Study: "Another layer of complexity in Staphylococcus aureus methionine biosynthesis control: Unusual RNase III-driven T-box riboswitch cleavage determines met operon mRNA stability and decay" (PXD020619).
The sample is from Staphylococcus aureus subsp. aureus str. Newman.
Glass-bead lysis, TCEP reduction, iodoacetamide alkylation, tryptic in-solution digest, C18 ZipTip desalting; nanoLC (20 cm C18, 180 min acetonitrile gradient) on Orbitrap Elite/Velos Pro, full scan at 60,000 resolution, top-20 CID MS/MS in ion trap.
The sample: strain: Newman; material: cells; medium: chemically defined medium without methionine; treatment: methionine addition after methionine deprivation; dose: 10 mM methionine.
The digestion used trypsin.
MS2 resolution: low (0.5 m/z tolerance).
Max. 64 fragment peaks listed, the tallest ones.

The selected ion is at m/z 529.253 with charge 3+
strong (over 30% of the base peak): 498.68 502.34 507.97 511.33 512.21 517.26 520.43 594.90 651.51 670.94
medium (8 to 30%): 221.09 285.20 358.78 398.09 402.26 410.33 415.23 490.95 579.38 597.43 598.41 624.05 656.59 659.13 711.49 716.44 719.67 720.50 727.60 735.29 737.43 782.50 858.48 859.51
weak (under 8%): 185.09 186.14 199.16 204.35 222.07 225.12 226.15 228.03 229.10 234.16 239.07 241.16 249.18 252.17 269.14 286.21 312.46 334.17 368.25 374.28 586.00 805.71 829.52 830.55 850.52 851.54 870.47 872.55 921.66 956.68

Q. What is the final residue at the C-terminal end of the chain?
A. Lysine, written K.

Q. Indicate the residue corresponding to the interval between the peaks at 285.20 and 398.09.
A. The match is leucine or isoleucine (L/I): gap 112.89, residue mass 113.08.

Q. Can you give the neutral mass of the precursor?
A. 1584.737 Da, i.e. (m/z − 1.00728) × 3.

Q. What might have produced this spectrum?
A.
  M[Oxidation]HITNQEHDAFVK (confidence 98%)

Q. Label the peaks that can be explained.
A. y11++ (651.51) | y10++ (594.90) | b11++ (670.94) | b3+ (398.09) | b10++ (597.43) | y6+ (716.44) | y6++ (358.78) | y5+ (579.38) | b2+ (285.20) | b7+ (870.47) | y2-NH3+ (229.10)